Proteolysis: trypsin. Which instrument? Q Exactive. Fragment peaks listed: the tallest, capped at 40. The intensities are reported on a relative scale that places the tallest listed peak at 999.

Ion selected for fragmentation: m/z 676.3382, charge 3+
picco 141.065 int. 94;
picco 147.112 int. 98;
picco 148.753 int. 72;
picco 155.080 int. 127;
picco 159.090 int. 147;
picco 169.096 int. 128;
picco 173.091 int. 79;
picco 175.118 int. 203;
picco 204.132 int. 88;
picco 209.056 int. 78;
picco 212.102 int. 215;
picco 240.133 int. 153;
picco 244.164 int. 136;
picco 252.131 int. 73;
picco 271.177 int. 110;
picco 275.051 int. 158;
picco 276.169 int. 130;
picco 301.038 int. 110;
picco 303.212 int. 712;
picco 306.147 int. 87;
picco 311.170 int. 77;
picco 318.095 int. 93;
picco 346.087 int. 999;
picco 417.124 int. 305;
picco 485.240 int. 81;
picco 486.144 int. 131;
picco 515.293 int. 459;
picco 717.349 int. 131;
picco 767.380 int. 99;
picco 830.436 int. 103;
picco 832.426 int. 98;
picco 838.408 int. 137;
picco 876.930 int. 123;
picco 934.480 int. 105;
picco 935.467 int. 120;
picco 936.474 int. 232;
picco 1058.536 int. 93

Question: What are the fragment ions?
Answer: y1 = 175.118 | y2 = 303.212 | y4 = 515.293 | y6 = 717.349 | y7 = 830.436 | y9 = 1058.536 | b2 = 276.169 | b7 = 832.426 | b8++ = 485.240

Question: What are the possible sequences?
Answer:
#1 FKELNEAHEVLSDPDKR (fairly high, 90%)